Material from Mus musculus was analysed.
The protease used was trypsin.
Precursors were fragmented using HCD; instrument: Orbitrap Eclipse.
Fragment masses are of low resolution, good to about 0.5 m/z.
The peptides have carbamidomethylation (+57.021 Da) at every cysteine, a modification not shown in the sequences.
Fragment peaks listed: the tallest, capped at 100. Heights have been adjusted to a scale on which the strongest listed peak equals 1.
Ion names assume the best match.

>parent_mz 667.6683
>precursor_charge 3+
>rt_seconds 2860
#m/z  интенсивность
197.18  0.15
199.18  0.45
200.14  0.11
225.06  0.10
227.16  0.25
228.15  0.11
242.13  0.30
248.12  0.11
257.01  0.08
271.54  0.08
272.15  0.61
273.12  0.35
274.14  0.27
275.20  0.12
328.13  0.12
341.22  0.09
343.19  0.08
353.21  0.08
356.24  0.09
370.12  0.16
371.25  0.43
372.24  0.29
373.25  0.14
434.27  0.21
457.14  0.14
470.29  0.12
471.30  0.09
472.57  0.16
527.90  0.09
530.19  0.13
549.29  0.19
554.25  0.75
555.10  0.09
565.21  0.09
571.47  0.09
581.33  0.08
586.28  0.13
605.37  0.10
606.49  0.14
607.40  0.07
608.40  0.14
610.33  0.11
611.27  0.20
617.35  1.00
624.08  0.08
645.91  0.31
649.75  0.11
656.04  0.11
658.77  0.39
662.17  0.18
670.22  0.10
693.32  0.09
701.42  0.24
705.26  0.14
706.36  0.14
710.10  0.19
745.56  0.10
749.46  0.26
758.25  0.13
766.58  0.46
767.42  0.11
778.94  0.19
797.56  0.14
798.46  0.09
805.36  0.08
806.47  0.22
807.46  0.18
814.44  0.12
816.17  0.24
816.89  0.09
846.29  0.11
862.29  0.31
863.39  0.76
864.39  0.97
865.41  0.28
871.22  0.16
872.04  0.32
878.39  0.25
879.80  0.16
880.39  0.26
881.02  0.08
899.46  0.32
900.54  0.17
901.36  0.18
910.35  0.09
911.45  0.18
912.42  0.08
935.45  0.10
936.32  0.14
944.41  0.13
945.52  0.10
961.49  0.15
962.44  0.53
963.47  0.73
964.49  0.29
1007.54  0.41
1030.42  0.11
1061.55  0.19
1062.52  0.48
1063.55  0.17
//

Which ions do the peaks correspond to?
272.15 = y2 +PR; 586.28 = y10^2; 658.77 = y12^2 +SG; 370.12 = b3 +[Acetyl]-MVP; 472.57 = b9^2; 1030.42 = b10 +S; 611.27 = b5-H2O

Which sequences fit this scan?
[Acetyl]-MVPVCGSGLSARLEETPR
Certainty: almost certain, 98%

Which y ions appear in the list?
y2, y10 and y12.